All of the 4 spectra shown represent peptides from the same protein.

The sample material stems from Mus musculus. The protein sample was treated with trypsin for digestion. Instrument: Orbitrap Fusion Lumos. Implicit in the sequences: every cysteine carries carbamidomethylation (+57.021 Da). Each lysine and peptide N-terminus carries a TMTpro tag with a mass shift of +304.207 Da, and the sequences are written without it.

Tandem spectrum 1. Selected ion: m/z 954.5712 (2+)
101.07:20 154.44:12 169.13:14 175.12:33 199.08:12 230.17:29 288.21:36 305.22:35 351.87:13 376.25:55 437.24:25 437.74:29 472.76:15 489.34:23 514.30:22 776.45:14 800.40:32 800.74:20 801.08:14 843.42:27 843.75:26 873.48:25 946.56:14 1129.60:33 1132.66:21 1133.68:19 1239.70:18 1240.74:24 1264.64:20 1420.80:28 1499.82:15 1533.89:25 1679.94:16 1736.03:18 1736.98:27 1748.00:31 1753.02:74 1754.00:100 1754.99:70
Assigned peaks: y_1 = 175.12; y_2 = 288.21; whole tag = 305.22; b_1 = 376.25; b_2 = 489.34; y_4 = 514.30; b_5 = 776.45; y_6 = 1132.66
Candidate: ALASEWKPEIR, probability 99%

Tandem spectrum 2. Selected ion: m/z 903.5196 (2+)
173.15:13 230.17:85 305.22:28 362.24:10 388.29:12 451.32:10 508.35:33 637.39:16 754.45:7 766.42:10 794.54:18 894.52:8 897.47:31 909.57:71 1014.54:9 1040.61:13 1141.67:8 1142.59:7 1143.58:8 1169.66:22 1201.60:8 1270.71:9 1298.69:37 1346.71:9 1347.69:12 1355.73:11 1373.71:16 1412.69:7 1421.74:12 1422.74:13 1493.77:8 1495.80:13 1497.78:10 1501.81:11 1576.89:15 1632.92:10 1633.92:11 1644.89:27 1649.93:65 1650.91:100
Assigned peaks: whole tag = 305.22; b_1 = 362.24; y_1 = 451.32; y_2 = 508.35; y_3 = 637.39; y_4 = 766.42; b_2 = 794.54; parent-H2O 2+ = 894.52; y_5 = 897.47; b_3 = 909.57; b_4 = 1040.61; b_5 = 1169.66; b_6 = 1298.69; b_7 = 1355.73
Candidate: GKDMEEGK, probability 99%

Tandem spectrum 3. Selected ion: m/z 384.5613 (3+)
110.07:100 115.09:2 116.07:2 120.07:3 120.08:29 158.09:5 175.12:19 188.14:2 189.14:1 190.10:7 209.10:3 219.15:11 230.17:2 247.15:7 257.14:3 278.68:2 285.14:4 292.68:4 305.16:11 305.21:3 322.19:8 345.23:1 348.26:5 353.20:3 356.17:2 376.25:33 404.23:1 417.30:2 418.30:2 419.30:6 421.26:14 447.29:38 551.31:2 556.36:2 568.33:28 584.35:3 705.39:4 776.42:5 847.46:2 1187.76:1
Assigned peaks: Imm-H = 110.07; Imm-F = 120.08; y_1-NH3 = 158.09; y_1 = 175.12; int(AH) = 209.10; int(FV-CO) = 219.15; int(FV) = 247.15; int(HF-CO) = 257.14; int(HF) = 285.14; b_3 2+ = 292.68; y_2-NH3 = 305.16; whole tag = 305.21; y_2 = 322.19; a_1 = 348.26; y_5 2+ = 353.20; int(AHF) = 356.17; b_1 = 376.25; y_3-NH3 = 404.23; a_2 = 419.30; y_3 = 421.26; b_2 = 447.29; a_3 = 556.36; y_4 = 568.33; b_3 = 584.35; y_5 = 705.39; y_6 = 776.42
Candidate: AAHFVFR, probability 99%

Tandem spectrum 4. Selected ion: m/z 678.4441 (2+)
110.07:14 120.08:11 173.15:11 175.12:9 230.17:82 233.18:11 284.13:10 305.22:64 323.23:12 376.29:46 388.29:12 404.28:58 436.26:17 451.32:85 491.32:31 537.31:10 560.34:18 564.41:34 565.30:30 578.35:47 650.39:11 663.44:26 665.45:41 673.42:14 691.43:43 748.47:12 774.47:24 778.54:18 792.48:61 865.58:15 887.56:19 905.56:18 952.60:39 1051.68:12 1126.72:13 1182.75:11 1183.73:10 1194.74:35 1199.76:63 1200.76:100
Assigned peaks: whole tag = 305.22; a_1 = 376.29; b_1 = 404.28; y_1 = 451.32; b_2 = 491.32; b_3-H2O = 560.34; y_2 = 564.41; b_3 = 578.35; a_4 = 663.44; y_3 = 665.45; b_4-H2O = 673.42; b_4 = 691.43; b_5-H2O = 774.47; y_4 = 778.54; b_5 = 792.48; y_5 = 865.58; b_6-H2O = 887.56; b_6 = 905.56; y_6 = 952.60
Candidate: VSSLTLK, probability 99%

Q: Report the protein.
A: Neural cell adhesion molecule 1 (Ncam1, P13595).

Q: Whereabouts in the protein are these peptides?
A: VSSLTLK (368-374), ALASEWKPEIR (641-651), AAHFVFR (685-691), GKDMEEGK (759-766).

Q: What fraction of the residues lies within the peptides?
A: They account for 33 of the protein's 1115 residues (3%).